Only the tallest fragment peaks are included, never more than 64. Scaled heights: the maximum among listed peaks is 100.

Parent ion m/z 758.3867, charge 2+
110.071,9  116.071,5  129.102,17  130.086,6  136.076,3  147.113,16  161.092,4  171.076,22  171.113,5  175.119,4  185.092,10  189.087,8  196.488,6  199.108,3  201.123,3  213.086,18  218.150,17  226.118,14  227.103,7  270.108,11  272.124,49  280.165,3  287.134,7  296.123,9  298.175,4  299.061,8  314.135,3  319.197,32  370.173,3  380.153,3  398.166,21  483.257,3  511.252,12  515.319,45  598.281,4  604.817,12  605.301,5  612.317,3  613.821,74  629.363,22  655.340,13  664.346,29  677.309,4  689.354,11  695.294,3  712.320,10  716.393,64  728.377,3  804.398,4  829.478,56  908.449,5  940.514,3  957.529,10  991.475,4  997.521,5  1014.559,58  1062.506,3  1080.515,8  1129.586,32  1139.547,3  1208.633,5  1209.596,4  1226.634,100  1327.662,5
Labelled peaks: {"y1 +K": 147.113, "y2 +A": 218.150, "y3 +T": 319.197, "y5 +PV": 515.319, "y6 +N": 629.363, "y7 +S": 716.393, "y8 +L": 829.478, "y9 +Q": 957.529, "y10 +G": 1014.559, "y11 +D": 1129.586, "y12 +P": 1226.634, "y12²⁺": 613.821, "y13²⁺ +T": 664.346, "b2 +ST": 189.087, "y1-H2O": 129.102, "y1-NH3": 130.086, "y2-NH3": 201.123, "y9-NH3": 940.514, "y12-H2O": 1208.633, "y12-H2O²⁺": 604.817, "y13-H2O²⁺": 655.340, "b2-H2O": 171.076, "b3-H2O": 272.124, "a2": 161.092, "internal TP-CO": 171.113, "internal PD-CO": 185.092, "internal TP": 199.108, "internal PD": 213.086, "internal PDG": 270.108, "internal PVT-H2O": 280.165, "internal TPD-H2O": 296.123, "internal PVT": 298.175, "internal TPD": 314.135, "internal PDGQ": 398.166, "internal PDGQL": 511.252, "internal PDGQLS": 598.281}
Candidate: STTPDGQLSNPVTAK
Probability correct: 0.99
Competing matches: none close
Chemical formula: C63H106N18O25
Monoisotopic mass: 1514.7577 Da
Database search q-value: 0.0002
Protein match: Dipeptidyl-peptidase V (SMACR_04565, A0A8S9A5Q7)
Residues: 172-186
Specificity: one end was not made by the enzyme
Order not fixed by the main ion series: S1-T2, P11-V12

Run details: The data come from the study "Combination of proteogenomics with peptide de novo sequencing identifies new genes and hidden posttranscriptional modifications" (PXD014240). The biological material was derived from Sordaria macrospora. Sample conditions: strain: R19027 (wild type); genotype: wild type; genome: PRJNA391581; material: mycelium; time: 7 days; medium: BMM liquid medium; method: trypsin digestion, pH 8. Digestion: trypsin.